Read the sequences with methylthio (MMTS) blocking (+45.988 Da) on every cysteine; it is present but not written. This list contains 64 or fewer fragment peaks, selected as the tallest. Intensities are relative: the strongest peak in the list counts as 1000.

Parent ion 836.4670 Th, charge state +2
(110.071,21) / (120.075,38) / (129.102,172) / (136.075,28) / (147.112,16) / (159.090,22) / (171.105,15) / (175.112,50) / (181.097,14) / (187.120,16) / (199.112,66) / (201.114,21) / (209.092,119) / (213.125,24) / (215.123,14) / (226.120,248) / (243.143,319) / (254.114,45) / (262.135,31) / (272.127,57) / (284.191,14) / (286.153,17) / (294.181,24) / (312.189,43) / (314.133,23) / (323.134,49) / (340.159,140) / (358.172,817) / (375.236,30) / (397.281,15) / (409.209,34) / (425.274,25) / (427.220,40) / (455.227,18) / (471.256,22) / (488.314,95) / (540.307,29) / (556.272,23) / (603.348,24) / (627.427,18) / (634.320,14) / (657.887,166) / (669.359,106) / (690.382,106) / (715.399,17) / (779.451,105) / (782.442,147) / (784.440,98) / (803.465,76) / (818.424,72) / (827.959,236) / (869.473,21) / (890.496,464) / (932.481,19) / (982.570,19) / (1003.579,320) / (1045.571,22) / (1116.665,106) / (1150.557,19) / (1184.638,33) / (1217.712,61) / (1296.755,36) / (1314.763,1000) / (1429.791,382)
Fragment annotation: 375.236 y3 | 603.348 y5 | 690.382 y6 | 803.465 y7 | 890.496 y8 | 1003.579 y9 | 1116.665 y10 | 1217.712 y11 | 1314.763 y12 | 657.887 y12^2 | 1429.791 y13 | 715.399 y13^2 | 779.451 y14^2 | 243.143 b2 | 358.172 b3 | 455.227 b4 | 556.272 b5 | 669.359 b6 | 782.442 b7 | 869.473 b8 | 1296.755 y12-18 | 226.120 b2-17 | 340.159 b3-18 | 827.959 precursor-17^2 | 314.133 DPT internal | 425.274 PTLI internal | 427.220 DPTL internal
ID: NKDPTLISISDILSR
Match confidence: almost certain, 99%
Chemical formula: C72H126N20O25; Calculated mass: 1670.9203 Da; Share of listed intensity explained: 78%; Bond coverage: 11 of 14; Source protein: Proline-rich protein 36-like (HPBE_LOCUS6178, A0A183FHE2); Location: 123-137; Observed mass: 1670.919 Da

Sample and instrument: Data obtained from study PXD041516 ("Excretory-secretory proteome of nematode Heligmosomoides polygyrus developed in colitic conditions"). Sample from Heligmosomoides polygyrus bakeri. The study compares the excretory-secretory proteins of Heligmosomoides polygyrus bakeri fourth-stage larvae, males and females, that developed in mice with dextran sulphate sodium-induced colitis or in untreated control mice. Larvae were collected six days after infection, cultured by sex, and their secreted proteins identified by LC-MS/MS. Experimental condition: material: excretory-secretory products; time: L4 stage (6 days post infection). Proteolytic enzyme: trypsin. The instrument used was LTQ Orbitrap Elite.